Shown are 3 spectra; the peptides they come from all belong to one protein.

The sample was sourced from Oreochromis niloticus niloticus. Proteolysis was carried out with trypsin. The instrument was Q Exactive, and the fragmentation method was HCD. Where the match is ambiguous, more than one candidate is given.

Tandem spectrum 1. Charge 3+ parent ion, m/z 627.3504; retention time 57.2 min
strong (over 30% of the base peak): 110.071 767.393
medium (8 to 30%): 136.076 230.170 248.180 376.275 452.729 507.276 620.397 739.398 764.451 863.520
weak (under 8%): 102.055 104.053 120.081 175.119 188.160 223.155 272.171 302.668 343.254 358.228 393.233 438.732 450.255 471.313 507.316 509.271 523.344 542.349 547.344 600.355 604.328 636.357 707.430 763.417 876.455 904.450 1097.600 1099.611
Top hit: [+229.1629]-YGGPYHIVGSPFK[+229.1629], 0.99
Fragment ions: 376.275 y1, 523.344 y2, 620.397 y3, 707.430 y4, 764.451 y5, 863.520 y6, 393.233 b1, 450.255 b2, 507.276 b3, 604.328 b4, 767.393 b5, 904.450 b6, 452.729 b6^2, 509.271 b7^2, 739.398 a5, 876.455 a6, 110.071 imm. H, 120.081 imm. F, 136.076 imm. Y, 230.170 tag ion

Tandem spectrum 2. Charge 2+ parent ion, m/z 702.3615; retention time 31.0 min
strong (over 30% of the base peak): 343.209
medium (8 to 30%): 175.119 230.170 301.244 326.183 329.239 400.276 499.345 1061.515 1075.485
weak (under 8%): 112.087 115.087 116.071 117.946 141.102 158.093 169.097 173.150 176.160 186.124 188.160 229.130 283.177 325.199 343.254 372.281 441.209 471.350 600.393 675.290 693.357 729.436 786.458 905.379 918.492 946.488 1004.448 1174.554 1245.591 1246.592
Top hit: [+229.1629]-VAVTEGC[+57.0215]DPAR, 0.99
Fragment ions: 175.119 y1, 343.209 y3, 675.290 y6, 905.379 y8, 1004.448 y9, 1075.485 y10, 329.239 b1, 400.276 b2, 499.345 b3, 600.393 b4, 729.436 b5, 786.458 b6, 946.488 b7, 1061.515 b8, 158.093 y1-NH3, 229.130 y2-NH3, 325.199 y3-H2O, 326.183 y3-NH3, 441.209 y4-NH3, 301.244 a1, 372.281 a2, 471.350 a3, 918.492 a7, 693.357 prec-H2O^2, 141.102 int. PA-CO, 169.097 int. PA, 112.087 imm. R-NH3, 230.170 tag ion

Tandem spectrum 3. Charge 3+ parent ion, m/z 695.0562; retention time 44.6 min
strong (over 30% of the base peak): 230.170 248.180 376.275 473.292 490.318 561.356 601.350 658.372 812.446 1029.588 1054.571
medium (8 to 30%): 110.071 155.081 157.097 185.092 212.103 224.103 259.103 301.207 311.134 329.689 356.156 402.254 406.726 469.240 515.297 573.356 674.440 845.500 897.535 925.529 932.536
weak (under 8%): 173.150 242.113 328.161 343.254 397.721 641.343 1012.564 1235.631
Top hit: [+229.1629]-ATAQGPGLEPSGNIANK[+229.1629], 0.99
Fragment ions: 376.275 y1, 490.318 y2, 561.356 y3, 674.440 y4, 845.500 y6, 932.536 y7, 1029.588 y8, 515.297 y8^2, 301.207 b1, 402.254 b2, 473.292 b3, 601.350 b4, 658.372 b5, 812.446 b7, 925.529 b8, 1054.571 b9, 1012.564 y8-NH3, 641.343 b5-NH3, 573.356 a4, 897.535 a8, 155.081 int. GP, 157.097 int. PS-CO, 185.092 int. PS, 212.103 int. GPG, 224.103 int. PSG-H2O, 242.113 int. PSG, 259.103 int. SGN, 356.156 int. PSGN, 469.240 int. PSGNI, 230.170 tag ion

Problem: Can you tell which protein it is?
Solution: Filamin A (flna, I3KN85).